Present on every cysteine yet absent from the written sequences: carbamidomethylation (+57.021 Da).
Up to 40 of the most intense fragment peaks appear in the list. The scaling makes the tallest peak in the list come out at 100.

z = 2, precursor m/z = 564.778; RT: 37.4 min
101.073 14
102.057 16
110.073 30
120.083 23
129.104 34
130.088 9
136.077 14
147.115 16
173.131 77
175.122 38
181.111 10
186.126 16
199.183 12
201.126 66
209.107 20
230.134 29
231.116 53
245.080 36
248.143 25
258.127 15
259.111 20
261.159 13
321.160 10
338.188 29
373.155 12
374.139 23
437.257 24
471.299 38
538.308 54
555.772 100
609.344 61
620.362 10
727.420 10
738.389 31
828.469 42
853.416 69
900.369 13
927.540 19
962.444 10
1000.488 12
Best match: QFDEATVYR (prob. 99%)
PTMs: none
Monoisotopic mass: 1127.5247 Da
Bond coverage: 8 of 8
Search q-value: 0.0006
Protein: Glutamyl-tRNA(Gln) amidotransferase subunit A (gatA, A0A1D2L951)
Residues: 457-465
Precursor neutral mass: 1127.541 Da
Residues the ladder does not order: none
Ion assignments: 101.073: a1, 102.057: immonium E, 120.083: immonium F, 136.077: immonium Y, 173.131: internal TV-CO, 175.122: y1, 201.126: internal TV, 245.080: internal DE, 248.143: a2, 258.127: b2-H2O, 259.111: b2-NH3, 321.160: y2-NH3, 338.188: y2, 373.155: b3-H2O, 374.139: b3-NH3, 437.257: y3, 538.308: y4, 555.772: precursor-H2O^2, 609.344: y5, 738.389: y6, 853.416: y7, 1000.488: y8

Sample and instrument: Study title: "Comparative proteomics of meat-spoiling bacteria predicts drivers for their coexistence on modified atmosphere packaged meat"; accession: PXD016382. Sample conditions: material: bacterial cells; medium: meat simulation medium; time: exponential growth phase. The proteins underwent trypsin digestion. Precursors were fragmented using HCD; instrument: Q Exactive HF-X.